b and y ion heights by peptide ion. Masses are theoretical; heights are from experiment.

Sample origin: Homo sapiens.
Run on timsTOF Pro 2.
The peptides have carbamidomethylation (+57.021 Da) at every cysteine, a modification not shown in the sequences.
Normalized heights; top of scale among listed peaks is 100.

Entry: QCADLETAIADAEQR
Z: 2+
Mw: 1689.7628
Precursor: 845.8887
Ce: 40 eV
mass: [689.321, 503.257, 618.284, 802.405, 873.442, 303.178, 889.372, 432.220, 1259.557, 588.245, 1188.520, 818.335, 1562.712, 1002.456]
rel_int: [100, 86, 73, 63, 47, 26, 23, 22, 17, 17, 13, 11, 9, 8]
ann: ["y_6", "y_4", "y_5", "y_7", "y_8", "y_2", "b_8", "y_3", "b_12", "b_5", "b_11", "b_7", "y_14", "b_9"]

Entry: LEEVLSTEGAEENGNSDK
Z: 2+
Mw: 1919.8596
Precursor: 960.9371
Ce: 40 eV
mass: [243.134, 763.322, 349.172, 463.215, 634.279, 958.473, 471.245, 372.177, 1337.545, 1020.423, 963.401, 901.451, 520.236, 1450.629, 584.329, 1250.513, 1149.465, 1287.595, 1158.552, 892.364]
rel_int: [100, 96, 92, 91, 88, 79, 74, 73, 68, 65, 55, 53, 52, 48, 45, 43, 37, 32, 27, 23]
ann: ["b_2", "y_7", "y_3", "y_4", "y_6", "b_9", "b_4", "b_3", "y_13", "y_10", "y_9", "b_8", "y_5", "y_14", "b_5", "y_12", "y_11", "b_12", "b_11", "y_8"]

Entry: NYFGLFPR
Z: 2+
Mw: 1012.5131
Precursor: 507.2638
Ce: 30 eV
mass: [532.324, 589.346, 425.182, 419.240, 278.114, 595.287, 899.477, 736.414]
rel_int: [100, 77, 58, 40, 37, 30, 30, 18]
ann: ["y_4", "y_5", "b_3", "y_3", "b_2", "b_5", "y_7", "y_6"]

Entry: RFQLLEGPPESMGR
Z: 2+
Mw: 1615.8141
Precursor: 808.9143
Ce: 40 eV
mass: [432.235, 1072.509, 830.383, 844.468, 1167.616, 959.425, 773.361]
rel_int: [100, 82, 80, 62, 62, 51, 40]
ann: ["b_3", "y_10", "y_8", "b_7", "b_10", "y_9", "y_7"]

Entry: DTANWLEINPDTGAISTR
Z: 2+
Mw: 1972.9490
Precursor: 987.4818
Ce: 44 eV
mass: [1031.512, 917.469, 588.241, 476.283, 830.368, 402.162, 1057.495, 701.325, 604.341, 547.320, 705.389, 943.452, 1144.596, 1386.722, 363.199, 1273.638]
rel_int: [100, 71, 69, 65, 63, 62, 56, 47, 46, 45, 43, 42, 41, 37, 31, 22]
ann: ["y_10", "y_9", "b_5", "y_4", "b_7", "b_4", "b_9", "b_6", "y_6", "y_5", "y_7", "b_8", "y_11", "y_13", "y_3", "y_12"]

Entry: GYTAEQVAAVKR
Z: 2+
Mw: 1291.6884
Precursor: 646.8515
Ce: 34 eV
mass: [402.282, 322.140, 891.421, 820.384, 900.526, 473.319, 544.357, 393.177, 643.425, 771.484, 749.346, 522.219, 971.563, 1072.611]
rel_int: [100, 82, 70, 64, 63, 54, 54, 52, 52, 52, 48, 47, 46, 9]
ann: ["y_3", "b_3", "b_9", "b_8", "y_8", "y_4", "y_5", "b_4", "y_6", "y_7", "b_7", "b_5", "y_9", "y_10"]

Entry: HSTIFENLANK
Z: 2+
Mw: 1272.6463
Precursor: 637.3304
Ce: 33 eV
mass: [1049.563, 715.341, 332.193, 688.362, 835.431, 829.384, 948.515, 559.320, 1013.505, 942.468, 1136.595, 261.156]
rel_int: [100, 77, 72, 69, 65, 60, 52, 49, 43, 40, 34, 18]
ann: ["y_9", "b_6", "y_3", "y_6", "y_7", "b_7", "y_8", "y_5", "b_9", "b_8", "y_10", "y_2"]

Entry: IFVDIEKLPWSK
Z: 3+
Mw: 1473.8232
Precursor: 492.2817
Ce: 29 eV
mass: [607.843, 261.160, 517.277, 360.228, 1115.609, 681.377, 758.456, 630.361, 887.499, 558.308, 845.477, 1000.583]
rel_int: [100, 79, 53, 43, 42, 34, 32, 29, 24, 24, 21, 19]
ann: ["y_10++", "b_2", "y_4", "b_3", "y_9", "y_11++", "y_6", "y_5", "y_7", "y_9++", "b_7", "y_8"]

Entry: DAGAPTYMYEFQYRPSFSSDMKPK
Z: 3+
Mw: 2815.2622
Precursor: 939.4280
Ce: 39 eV
mass: [1026.492, 315.130, 1251.577, 244.093, 1287.096, 939.412, 1203.051, 859.422, 1005.475, 244.166, 847.369, 1315.606, 939.460, 1099.440, 676.294, 970.398, 923.943, 1152.527, 513.230, 721.858, 807.334]
rel_int: [100, 79, 77, 71, 69, 68, 66, 62, 58, 56, 56, 55, 52, 47, 37, 35, 34, 33, 26, 24, 23]
ann: ["y_9", "b_4", "y_20++", "b_3", "y_21++", "b_16++", "y_19++", "y_14++", "y_16++", "y_2", "b_14++", "y_22++", "y_8", "b_10", "b_7", "b_9", "y_15++", "y_18++", "b_6", "y_12++", "b_8"]

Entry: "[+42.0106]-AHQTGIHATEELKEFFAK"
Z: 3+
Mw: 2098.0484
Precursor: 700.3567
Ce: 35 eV
mass: [650.326, 251.114, 941.460, 810.425, 621.324, 512.287, 729.870, 769.424, 860.949, 429.714, 1011.551, 924.978, 544.760, 641.329, 725.372, 787.385, 480.220, 394.196, 656.843, 665.823, 794.392, 1217.555, 537.242, 781.914, 1312.678, 379.172, 993.508, 365.218, 1140.594, 1241.641, 1330.639, 609.281, 882.508]
rel_int: [100, 59, 54, 52, 46, 43, 43, 43, 43, 42, 42, 41, 41, 41, 39, 37, 35, 34, 31, 30, 28, 28, 25, 25, 23, 22, 20, 18, 17, 15, 10, 8, 7]
ann: ["b_6", "b_2", "b_16++", "y_14++", "y_10++", "y_4", "b_13++", "y_6", "y_15++", "b_8++", "y_8", "y_16++", "b_10++", "y_5", "y_12++", "b_7", "b_4", "b_7++", "y_11++", "b_12++", "b_14++", "b_11", "b_5", "y_13++", "y_11", "b_3", "y_17++", "y_3", "y_9", "y_10", "b_12", "b_11++", "y_7"]

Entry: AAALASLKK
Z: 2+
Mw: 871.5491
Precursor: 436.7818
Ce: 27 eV
mass: [275.208, 659.445, 388.292, 546.361, 475.324, 730.482, 801.519]
rel_int: [100, 100, 80, 73, 58, 49, 44]
ann: ["y_2", "y_6", "y_3", "y_5", "y_4", "y_7", "y_8"]